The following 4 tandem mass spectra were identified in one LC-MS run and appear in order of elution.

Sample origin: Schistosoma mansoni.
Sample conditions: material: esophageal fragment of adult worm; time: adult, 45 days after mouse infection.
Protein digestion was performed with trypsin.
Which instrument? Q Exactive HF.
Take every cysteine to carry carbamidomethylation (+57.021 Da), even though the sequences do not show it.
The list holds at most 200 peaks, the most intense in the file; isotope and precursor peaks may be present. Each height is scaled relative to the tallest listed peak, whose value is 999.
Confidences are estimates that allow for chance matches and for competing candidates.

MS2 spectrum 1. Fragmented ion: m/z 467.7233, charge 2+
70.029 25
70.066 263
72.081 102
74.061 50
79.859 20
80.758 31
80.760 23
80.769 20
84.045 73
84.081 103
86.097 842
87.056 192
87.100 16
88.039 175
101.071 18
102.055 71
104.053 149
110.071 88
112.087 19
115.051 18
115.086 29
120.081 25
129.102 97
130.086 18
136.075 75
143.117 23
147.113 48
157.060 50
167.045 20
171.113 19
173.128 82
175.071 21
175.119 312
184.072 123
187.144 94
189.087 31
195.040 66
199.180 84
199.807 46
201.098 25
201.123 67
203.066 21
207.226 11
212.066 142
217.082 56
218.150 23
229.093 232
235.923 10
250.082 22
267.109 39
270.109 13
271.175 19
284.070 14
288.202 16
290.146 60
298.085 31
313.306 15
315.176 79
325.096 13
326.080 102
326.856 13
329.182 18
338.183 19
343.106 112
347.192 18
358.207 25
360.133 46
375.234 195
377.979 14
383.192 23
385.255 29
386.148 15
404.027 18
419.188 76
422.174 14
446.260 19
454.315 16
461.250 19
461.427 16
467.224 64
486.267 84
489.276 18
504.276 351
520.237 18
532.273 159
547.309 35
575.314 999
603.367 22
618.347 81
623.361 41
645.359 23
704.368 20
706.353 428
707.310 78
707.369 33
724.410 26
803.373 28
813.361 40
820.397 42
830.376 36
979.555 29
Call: NNMAESLR 0.99
Interpreted peaks: Imm-E-H2O at 84.05, Imm-L/I at 86.10, a1 at 87.06, Imm-L/I M+1 at 87.10, Imm-E at 102.06, Imm-M at 104.05, Imm-R-NH3 at 112.09, int SL-CO at 173.13, y1 at 175.12, int ES-CO at 189.09, a2 at 201.10, int SL at 201.12, b2-NH3 at 212.07, int ES at 217.08, b2 at 229.09, y2-NH3 at 271.18, y2 at 288.20, b3-NH3 at 343.11, y3-NH3 at 358.21, b3 at 360.13, y3 at 375.23, y4-H2O at 486.27, y4 at 504.28, y5 at 575.31, y6 at 706.35, y7-NH3 at 803.37, y7 at 820.40
Probably mixed in: SDLATVEAK (2+), giving y1 at 147.11, b2 at 203.07, y2 at 218.15, y3 at 347.19, y4 at 446.26, y5 at 547.31, y6 at 618.35

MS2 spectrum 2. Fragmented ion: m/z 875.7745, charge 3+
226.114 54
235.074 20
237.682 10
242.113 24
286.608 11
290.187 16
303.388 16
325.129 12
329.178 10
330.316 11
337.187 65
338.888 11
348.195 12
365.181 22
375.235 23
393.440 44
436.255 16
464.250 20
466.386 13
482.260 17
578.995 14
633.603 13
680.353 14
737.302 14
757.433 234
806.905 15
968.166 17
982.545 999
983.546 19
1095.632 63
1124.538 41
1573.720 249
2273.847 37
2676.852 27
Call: EGPVVNSNANAATASM[Oxidation]IPQPWVTVR 0.90
Interpreted peaks: int SM[Oxidation] at 235.07, b4-H2O at 365.18, y3 at 375.24, int IPQP at 436.26, b5-H2O at 464.25, b5 at 482.26, y6 at 757.43, y8 at 982.55, y8 M+1 at 983.55, y9 at 1095.63, b12 at 1124.54

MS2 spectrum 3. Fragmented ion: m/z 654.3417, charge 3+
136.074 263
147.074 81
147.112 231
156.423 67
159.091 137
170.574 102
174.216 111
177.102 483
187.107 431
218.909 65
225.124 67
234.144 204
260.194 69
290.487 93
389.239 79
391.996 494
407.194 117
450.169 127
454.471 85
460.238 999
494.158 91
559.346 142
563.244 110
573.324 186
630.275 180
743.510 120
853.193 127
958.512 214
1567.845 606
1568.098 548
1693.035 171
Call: DVQTDAFLLGSIQLPESK 0.90
Interpreted peaks: y1 at 147.11, a2 at 187.11, y2 at 234.14, y4 at 460.24, y5 at 573.32, b6 at 630.28, y9 at 958.51

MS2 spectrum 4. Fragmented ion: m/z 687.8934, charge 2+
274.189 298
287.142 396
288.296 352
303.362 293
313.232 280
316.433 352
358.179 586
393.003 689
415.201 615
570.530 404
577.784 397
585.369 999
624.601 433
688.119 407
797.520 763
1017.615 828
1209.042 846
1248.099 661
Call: [Acetyl]-MLAGYLVPSLIR 0.90
Interpreted peaks: b2 at 287.14, b3 at 358.18, b4 at 415.20, y5 at 585.37, y7 at 797.52, y9 at 1017.62